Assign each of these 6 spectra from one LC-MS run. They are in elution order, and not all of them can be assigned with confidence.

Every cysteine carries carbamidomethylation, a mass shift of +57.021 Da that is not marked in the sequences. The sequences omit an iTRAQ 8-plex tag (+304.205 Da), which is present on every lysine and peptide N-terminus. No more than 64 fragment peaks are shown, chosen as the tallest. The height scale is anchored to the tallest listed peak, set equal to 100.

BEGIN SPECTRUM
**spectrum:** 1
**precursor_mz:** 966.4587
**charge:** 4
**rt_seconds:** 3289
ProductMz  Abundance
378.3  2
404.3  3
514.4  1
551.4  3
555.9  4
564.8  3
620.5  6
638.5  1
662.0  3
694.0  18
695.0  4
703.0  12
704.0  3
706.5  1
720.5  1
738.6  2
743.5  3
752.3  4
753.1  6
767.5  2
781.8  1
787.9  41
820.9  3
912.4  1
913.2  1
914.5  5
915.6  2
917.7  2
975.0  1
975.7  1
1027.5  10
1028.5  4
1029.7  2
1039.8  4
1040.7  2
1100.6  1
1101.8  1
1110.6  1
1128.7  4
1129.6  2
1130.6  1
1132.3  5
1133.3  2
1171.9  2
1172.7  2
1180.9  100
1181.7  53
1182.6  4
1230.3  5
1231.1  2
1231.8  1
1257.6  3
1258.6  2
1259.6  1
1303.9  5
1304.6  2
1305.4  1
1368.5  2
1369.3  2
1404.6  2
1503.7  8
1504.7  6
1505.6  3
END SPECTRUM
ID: VM(diox)SEMLTEM(ox)VPGQEDSSDLELLQELNRTCR (25%) or VMSEM(diox)LTEM(ox)VPGQEDSSDLELLQELNRTCR (10%)
Assigned peaks under the best match:
404.3: b1
703.0: b9++
914.5: b5
915.6: b5 isotope
1027.5: b6
1028.5: b6 isotope
1128.7: b7
1129.6: b7 isotope
1132.3: y19++
1180.9: y20++
1230.3: y21++
1257.6: b8
1258.6: b8 isotope
1404.6: b9
1503.7: b10
1504.7: b10 isotope

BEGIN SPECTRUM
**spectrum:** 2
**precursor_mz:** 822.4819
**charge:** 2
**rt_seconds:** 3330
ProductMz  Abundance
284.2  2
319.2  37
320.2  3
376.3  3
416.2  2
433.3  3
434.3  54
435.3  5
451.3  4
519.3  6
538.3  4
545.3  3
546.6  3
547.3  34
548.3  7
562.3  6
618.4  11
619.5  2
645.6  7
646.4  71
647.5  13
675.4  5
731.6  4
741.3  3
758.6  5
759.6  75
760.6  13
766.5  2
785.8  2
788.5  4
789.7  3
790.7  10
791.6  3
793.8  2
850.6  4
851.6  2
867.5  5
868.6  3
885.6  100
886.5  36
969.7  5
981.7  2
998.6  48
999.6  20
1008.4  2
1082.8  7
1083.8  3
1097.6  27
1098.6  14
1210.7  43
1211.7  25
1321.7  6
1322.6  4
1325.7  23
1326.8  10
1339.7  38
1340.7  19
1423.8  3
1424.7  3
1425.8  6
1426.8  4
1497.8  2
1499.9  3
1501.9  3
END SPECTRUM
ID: ELVIPLIQ(deam)NGSR (70%) or ELVIPLIQN(deam)GSR (30%)
Assigned peaks under the best match:
319.2: y3
416.2: y4-NH3
433.3: y4
434.3: b1
435.3: b1 isotope
519.3: a2
545.3: y5-NH3
547.3: b2
548.3: b2 isotope
562.3: y5
618.4: a3
646.4: b3
647.5: b3 isotope
675.4: y6
731.6: a4
759.6: b4
760.6: b4 isotope
788.5: y7
867.5: y8-H2O
885.6: y8
886.5: y8 isotope
969.7: b6
998.6: y9
999.6: y9 isotope
1082.8: b7
1083.8: b7 isotope
1097.6: y10
1098.6: y10 isotope
1210.7: y11
1325.7: b9
1326.8: b9 isotope

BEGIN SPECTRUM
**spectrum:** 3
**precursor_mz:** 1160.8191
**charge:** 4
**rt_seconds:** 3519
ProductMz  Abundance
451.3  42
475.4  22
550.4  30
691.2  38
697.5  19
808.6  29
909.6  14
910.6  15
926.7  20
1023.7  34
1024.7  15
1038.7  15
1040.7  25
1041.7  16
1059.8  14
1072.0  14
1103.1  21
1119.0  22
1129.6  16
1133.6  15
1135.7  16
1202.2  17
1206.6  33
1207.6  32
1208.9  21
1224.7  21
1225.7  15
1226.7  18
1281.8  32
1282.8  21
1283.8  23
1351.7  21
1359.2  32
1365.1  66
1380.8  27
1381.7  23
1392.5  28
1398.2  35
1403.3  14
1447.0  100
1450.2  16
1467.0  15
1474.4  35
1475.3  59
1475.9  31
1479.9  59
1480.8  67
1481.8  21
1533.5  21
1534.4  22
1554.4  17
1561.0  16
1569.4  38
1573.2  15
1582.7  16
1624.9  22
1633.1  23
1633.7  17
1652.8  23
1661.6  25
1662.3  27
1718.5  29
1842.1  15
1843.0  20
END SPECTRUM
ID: no reliable match

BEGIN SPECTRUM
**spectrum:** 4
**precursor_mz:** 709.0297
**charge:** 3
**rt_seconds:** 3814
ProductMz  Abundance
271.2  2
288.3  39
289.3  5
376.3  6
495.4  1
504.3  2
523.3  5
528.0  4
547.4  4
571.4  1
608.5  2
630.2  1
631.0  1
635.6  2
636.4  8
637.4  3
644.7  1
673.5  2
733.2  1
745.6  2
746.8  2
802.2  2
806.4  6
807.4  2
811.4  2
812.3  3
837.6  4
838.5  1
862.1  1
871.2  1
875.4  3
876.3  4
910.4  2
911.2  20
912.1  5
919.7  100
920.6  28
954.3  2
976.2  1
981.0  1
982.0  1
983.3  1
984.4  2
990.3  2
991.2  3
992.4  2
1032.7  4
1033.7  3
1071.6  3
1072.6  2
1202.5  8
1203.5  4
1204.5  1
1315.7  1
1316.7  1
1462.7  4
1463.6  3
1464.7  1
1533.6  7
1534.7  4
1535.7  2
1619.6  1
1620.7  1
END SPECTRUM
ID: AFIPAIDSFGFETDLR plus a sodium ion in place of a proton (+21.982 Da), site not determined (90%)
Assigned peaks:
271.2: y2-NH3
288.3: y2
376.3: b1
504.3: y4
523.3: b2
636.4: b3
637.4: b3 isotope
673.5: b10++
745.6: y13++
811.4: b12++
837.6: y7
838.5: y7 isotope
875.4: y15++
919.7: b14++
1071.6: y9
1072.6: y9 isotope

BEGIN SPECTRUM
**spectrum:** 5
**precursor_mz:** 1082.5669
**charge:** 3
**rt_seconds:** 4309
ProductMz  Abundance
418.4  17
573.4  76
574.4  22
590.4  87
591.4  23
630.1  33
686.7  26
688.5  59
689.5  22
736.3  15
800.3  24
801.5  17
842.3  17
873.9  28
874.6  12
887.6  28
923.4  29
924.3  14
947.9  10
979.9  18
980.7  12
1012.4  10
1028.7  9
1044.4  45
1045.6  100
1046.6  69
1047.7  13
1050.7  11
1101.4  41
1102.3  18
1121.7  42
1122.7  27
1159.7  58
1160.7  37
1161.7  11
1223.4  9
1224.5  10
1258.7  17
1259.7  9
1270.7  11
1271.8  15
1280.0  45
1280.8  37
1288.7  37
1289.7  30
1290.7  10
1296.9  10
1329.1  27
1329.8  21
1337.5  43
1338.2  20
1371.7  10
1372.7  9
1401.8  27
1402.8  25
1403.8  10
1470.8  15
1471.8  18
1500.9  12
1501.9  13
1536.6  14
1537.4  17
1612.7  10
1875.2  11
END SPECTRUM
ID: LGDPAEYAHLVQM(ox)VIENPFLN(deam)GEVIR (98%)
Assigned peaks:
418.4: b1
573.4: y5
574.4: y5 isotope
590.4: b3
591.4: b3 isotope
630.1: b9++
686.7: b10++
688.5: y6
689.5: y6 isotope
801.5: y7
873.9: b13++
887.6: b6
923.4: b14++
979.9: b15++
1028.7: y9-NH3
1044.4: b16++
1045.6: y9
1046.6: y9 isotope
1050.7: b7
1101.4: b17++
1121.7: b8
1122.7: b8 isotope
1159.7: y10
1160.7: y10 isotope
1223.4: b19++
1258.7: b9
1259.7: b9 isotope
1270.7: y11-H2O or b20-H2O++
1280.0: b20++ or y22++
1288.7: y11
1289.7: y11 isotope
1337.5: b21++
1371.7: b10
1372.7: b10 isotope
1401.8: y12
1402.8: y12 isotope
1470.8: b11
1500.9: y13
1501.9: y13 isotope
1536.6: b25++
1875.2: y16

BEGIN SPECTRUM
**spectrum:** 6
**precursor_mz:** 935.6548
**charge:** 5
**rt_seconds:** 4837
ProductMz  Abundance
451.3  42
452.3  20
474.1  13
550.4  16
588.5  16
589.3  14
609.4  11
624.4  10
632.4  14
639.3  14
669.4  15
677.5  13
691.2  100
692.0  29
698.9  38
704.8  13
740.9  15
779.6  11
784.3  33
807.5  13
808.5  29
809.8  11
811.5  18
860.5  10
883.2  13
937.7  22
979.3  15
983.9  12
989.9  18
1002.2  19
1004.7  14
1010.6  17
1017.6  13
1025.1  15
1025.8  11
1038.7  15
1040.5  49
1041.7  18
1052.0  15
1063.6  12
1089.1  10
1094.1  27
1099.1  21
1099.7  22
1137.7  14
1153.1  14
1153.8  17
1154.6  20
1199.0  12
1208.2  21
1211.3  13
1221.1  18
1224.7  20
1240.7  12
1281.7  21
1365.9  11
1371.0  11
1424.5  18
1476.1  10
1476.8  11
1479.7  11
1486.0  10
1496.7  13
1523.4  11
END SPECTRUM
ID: GILGYTEDQVVSCDFNSNSH(ox)SSTFDAGAGIALNDNFVK (30%)
Assigned peaks:
451.3: y1
550.4: y2
588.5: b3
669.4: y9++
691.2: b10++
784.3: b12++
808.5: b5
811.5: y4
1010.6: a7
1038.7: b7
1040.5: y6
1041.7: y6 isotope
1153.8: y7
1224.7: y8
1281.7: b9

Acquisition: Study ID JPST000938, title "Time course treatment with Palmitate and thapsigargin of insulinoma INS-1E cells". Species: Rattus rattus. Sample details: material: INS-1E insulinoma cells; strain: INS-1E. Digestion: trypsin. Spectra from LTQ Orbitrap Velos, fragmentation method CID. Fragments were measured at unit resolution, so match them within 0.5 m/z.